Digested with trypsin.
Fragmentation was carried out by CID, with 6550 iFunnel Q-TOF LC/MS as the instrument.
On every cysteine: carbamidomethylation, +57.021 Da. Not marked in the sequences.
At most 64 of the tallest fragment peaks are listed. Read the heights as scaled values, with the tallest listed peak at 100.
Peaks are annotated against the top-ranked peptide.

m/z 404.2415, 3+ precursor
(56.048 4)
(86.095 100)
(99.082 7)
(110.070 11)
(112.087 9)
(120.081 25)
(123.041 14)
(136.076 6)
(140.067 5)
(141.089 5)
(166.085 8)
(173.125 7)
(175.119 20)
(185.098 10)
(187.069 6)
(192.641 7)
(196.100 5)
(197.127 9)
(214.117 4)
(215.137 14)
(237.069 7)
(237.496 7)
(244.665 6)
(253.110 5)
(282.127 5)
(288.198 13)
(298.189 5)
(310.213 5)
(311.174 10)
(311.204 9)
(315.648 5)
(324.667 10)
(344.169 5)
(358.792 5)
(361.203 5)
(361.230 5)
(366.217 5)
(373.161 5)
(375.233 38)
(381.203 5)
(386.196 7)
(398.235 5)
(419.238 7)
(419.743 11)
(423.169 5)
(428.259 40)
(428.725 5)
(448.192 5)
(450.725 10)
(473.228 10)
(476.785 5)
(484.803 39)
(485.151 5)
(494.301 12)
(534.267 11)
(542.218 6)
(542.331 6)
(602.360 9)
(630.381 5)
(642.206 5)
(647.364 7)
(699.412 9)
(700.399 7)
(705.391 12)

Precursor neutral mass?
Mass (neutral) 1209.703 Da, computed as (m/z − 1.00728) × 3.

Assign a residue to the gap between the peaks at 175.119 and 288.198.
Observed 113.079, residue mass 113.084, matched to leucine or isoleucine (L/I).

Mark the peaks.
175.12 (y1 +R) | 288.20 (y2 +I) | 375.23 (y3 +S) | 244.67 (y4^2 +L) | 602.36 (y5 +N) | 699.41 (y6 +P) | 428.26 (y7^2 +R) | 484.80 (y8^2 +I) | 361.23 (y9^3 +I) | 419.74 (y7-NH3^2) | 494.30 (b4-H2O) | 705.39 (b6-H2O) | 215.14 (a2) | 86.10 (Imm-L/I) | 112.09 (Imm-R-NH3)

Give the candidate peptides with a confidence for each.
EIIRPNLSIR
Confidence: 90%